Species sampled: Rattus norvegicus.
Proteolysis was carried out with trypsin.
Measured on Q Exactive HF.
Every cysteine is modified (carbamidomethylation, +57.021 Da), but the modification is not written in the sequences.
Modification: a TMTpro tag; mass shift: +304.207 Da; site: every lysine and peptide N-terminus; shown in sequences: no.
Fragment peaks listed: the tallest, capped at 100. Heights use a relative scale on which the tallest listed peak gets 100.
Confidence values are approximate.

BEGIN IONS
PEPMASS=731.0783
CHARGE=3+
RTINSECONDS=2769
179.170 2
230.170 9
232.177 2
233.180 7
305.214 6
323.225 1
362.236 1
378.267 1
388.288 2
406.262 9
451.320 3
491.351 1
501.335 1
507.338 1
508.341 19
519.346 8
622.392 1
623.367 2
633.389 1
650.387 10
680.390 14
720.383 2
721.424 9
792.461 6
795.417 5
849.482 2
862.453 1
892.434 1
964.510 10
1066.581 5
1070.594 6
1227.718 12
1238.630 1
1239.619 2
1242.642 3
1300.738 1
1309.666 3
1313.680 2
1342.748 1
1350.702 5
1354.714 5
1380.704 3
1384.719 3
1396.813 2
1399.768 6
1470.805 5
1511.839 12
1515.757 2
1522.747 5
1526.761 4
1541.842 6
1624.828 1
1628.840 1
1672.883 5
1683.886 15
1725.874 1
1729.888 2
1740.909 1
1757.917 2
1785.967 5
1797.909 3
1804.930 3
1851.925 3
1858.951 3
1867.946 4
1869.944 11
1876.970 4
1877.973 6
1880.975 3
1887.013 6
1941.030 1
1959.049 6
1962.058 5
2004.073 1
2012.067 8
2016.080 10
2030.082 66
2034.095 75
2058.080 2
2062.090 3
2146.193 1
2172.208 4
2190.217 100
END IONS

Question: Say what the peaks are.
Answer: {"y2": 508.341, "b11": 1683.886, "y4": 680.390, "b9": 1511.839, "y6": 1227.718, "b3": 650.387, "b7": 964.510, "b1": 406.262, "b4": 721.424, "b2": 519.346, "y10": 1541.842, "tag ion": 305.214, "b5": 792.461, "y8": 1399.768, "y9": 1470.805, "y11": 1672.883, "y12": 1785.967, "y5": 795.417, "y1": 451.320, "b8": 1396.813, "b6": 849.482, "internal GDKD": 720.383, "y3": 623.367, "b12": 1740.909, "a3": 622.392, "a1": 378.267, "b2-H2O": 501.335, "y7": 1342.748, "a2": 491.351}

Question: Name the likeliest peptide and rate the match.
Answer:
- TLMAAGDKDGDGK 0.99